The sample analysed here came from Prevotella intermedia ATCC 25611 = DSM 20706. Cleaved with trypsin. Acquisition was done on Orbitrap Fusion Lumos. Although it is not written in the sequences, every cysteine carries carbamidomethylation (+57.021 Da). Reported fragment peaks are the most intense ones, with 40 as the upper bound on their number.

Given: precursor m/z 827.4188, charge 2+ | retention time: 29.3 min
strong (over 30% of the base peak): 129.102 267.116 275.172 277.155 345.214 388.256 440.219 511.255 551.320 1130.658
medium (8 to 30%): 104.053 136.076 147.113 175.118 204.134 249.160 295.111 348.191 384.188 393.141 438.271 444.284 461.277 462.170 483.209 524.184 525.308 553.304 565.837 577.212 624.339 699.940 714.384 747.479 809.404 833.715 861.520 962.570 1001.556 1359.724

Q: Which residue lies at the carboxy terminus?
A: K, that is, lysine.

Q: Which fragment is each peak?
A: 104.053 (Imm-M), 129.102 (y1-H2O), 136.076 (Imm-Y), 147.113 (y1), 267.116 (a2), 295.111 (b2), 384.188 (internal PATN), 393.141 (internal YND), 438.271 (y3), 524.184 (b4), 565.837 (y10++), 747.479 (y6), 861.520 (y7), 962.570 (y8), 1130.658 (y10), 1359.724 (y12)

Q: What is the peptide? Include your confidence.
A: MYNDPATNPVLYKK [secure]